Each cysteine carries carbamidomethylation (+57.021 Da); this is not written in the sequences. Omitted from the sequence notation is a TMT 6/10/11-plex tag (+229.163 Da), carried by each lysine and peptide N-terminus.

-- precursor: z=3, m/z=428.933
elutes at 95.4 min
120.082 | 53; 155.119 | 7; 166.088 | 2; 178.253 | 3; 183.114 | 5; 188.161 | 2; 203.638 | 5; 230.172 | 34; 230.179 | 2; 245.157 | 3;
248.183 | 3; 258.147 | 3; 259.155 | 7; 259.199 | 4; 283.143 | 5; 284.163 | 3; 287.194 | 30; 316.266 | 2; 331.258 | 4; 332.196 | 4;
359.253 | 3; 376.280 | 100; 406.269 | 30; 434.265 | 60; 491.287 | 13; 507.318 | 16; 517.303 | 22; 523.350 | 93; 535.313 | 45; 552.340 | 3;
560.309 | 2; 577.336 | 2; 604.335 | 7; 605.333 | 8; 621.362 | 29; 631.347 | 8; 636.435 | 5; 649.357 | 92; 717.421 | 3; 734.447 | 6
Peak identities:
* 376.280 = y1+ +K
* 523.350 = y2+ +F
* 636.435 = y3+ +I
* 287.194 = b1+ +G
* 434.265 = b2+ +F
* 535.313 = b3+ +T
* 649.357 = b4+ +N
* 359.253 = y1-NH3+
* 491.287 = y6-NH3++
* 517.303 = b3-H2O+
* 631.347 = b4-H2O+
* 259.199 = a1+
* 406.269 = a2+
* 507.318 = a3+
* 621.362 = a4+
* 120.082 = F immonium
* 230.172 = cleaved tag
Possible identities:
1. GFTNIFK, 99%
Modifications: only the fixed ones | Molecular formula: C56[13C]8H99N11[15N]2O14 | Explained intensity: 87% | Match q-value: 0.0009 | Protein match: Large ribosomal subunit protein uL15 (rplO, B8G1Y5) | Measured neutral mass: 1283.777 Da | Order not fixed by the main ion series: none

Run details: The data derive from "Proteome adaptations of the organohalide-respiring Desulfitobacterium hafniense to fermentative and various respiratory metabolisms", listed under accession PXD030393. The biological material was derived from Desulfitobacterium hafniense DCB-2. Proteins were cut into peptides with trypsin. Fragmentation was carried out by HCD, with Orbitrap Fusion Lumos as the instrument.